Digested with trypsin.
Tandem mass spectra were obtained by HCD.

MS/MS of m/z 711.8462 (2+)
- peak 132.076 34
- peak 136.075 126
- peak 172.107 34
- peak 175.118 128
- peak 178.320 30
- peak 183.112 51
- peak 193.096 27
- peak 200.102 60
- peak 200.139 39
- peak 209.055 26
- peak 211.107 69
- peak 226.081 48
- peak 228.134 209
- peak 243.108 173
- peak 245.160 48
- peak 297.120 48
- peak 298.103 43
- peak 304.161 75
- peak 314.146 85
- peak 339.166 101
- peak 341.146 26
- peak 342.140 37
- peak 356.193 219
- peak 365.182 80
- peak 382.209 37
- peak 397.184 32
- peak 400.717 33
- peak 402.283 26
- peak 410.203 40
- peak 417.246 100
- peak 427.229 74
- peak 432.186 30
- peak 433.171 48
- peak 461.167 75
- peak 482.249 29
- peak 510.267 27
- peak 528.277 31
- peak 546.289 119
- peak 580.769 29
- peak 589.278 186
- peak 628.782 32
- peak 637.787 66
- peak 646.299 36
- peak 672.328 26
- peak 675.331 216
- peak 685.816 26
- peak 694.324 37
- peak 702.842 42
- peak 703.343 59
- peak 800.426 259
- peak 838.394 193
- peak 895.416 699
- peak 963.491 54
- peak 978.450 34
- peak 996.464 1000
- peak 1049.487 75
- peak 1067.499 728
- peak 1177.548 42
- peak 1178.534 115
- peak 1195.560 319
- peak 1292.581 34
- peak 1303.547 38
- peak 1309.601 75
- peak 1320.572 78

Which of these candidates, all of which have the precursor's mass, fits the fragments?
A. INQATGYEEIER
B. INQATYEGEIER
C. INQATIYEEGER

A fits best.

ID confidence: 99%
Labelled peaks: 136.075: Imm-Y | 172.107: internal QA-CO | 175.118: y1 | 200.102: internal QA | 200.139: a2 | 211.107: b2-NH3 | 228.134: b2 | 243.108: internal NQ | 304.161: y2 | 314.146: internal NQA | 339.166: b3-NH3 | 356.193: b3 | 410.203: b4-NH3 | 417.246: y3 | 427.229: b4 | 510.267: b5-H2O | 528.277: b5 | 546.289: y4 | 589.278: y10-H2O^2 | 646.299: y11-H2O^2 | 675.331: y5 | 702.842: parent-H2O^2 | 703.343: parent-H2O^2 M+1 | 838.394: y6 | 895.416: y7 | 978.450: y8-H2O | 996.464: y8 | 1049.487: y9-H2O | 1067.499: y9 | 1177.548: y10-H2O | 1178.534: y10-NH3 | 1195.560: y10 | 1292.581: y11-NH3 | 1309.601: y11